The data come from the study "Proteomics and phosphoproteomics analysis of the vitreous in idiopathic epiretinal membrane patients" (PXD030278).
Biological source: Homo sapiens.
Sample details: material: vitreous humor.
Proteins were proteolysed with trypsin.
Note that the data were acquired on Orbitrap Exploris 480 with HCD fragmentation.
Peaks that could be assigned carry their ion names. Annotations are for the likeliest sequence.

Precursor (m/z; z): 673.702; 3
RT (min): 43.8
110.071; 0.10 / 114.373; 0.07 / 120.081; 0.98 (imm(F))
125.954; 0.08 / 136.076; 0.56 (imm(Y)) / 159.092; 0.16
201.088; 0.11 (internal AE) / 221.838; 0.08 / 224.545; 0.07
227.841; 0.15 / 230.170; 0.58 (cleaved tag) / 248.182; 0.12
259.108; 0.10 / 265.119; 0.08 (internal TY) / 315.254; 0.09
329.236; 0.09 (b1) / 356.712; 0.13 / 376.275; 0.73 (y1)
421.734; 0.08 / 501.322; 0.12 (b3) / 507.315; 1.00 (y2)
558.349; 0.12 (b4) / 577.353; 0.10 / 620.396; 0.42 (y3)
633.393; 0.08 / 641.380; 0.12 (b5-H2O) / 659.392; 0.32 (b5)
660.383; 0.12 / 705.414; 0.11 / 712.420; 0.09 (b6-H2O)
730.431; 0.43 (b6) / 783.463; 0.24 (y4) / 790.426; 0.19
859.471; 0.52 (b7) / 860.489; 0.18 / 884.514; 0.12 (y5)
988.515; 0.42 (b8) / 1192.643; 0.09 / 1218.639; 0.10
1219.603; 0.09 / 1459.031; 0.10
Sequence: [TMT6plex]-VTAGTAEEFTYIMK[TMT6plex] (prob. 99%)
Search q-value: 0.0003; Precursor neutral mass: 2018.084 Da; Specificity: one end was not made by the enzyme; Order not shown by the fragments: T2-A3